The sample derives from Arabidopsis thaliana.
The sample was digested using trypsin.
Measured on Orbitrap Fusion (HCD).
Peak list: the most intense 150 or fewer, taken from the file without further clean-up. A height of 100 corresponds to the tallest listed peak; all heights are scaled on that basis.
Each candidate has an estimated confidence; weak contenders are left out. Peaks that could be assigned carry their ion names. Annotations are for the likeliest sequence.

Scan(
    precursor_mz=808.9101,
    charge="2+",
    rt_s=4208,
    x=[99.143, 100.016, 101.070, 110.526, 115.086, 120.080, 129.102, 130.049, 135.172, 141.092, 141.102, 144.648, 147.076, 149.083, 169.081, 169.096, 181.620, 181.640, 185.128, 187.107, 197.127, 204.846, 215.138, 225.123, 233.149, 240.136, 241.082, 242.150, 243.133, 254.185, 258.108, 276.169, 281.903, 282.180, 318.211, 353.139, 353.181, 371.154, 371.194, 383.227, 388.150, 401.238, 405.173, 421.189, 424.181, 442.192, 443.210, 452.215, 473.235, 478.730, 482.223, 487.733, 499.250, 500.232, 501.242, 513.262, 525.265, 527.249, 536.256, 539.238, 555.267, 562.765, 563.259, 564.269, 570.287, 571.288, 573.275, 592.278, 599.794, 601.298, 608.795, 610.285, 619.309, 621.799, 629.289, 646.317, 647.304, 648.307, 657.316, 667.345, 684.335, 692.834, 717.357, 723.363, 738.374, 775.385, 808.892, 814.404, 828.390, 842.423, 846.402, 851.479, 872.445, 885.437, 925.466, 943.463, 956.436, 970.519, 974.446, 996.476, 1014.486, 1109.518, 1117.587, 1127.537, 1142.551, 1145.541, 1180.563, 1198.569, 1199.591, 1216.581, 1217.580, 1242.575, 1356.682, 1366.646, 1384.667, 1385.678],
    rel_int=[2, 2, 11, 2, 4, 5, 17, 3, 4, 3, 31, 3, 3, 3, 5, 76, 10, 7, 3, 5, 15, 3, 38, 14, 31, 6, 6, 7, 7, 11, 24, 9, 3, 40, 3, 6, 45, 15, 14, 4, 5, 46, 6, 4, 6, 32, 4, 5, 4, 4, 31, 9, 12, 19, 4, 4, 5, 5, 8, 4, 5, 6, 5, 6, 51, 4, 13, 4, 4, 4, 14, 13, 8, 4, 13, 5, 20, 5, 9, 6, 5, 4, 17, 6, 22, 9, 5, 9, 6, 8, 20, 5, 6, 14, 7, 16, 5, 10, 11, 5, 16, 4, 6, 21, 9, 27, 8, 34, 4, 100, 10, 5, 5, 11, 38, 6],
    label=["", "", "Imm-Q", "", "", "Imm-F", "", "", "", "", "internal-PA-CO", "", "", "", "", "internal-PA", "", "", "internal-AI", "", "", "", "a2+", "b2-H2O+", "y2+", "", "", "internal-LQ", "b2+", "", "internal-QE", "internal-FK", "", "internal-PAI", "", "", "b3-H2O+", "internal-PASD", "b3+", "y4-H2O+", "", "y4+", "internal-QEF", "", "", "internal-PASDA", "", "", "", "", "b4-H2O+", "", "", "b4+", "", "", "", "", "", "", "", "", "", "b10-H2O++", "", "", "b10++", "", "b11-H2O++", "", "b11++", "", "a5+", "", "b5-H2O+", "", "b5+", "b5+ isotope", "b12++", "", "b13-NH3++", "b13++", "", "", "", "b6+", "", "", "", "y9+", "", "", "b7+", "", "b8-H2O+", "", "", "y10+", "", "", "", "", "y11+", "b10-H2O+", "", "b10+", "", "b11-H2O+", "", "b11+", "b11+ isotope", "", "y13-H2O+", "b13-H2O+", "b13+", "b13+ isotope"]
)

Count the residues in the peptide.
15 residues long.

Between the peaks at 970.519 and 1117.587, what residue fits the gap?
The gap is 147.068, which matches phenylalanine (F), residue mass 147.068.

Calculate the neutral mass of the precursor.
1615.806 Da, the result of (m/z minus 1.00728) times 2.

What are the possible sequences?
{"ELQEFKPASDAPAIT": 0.99}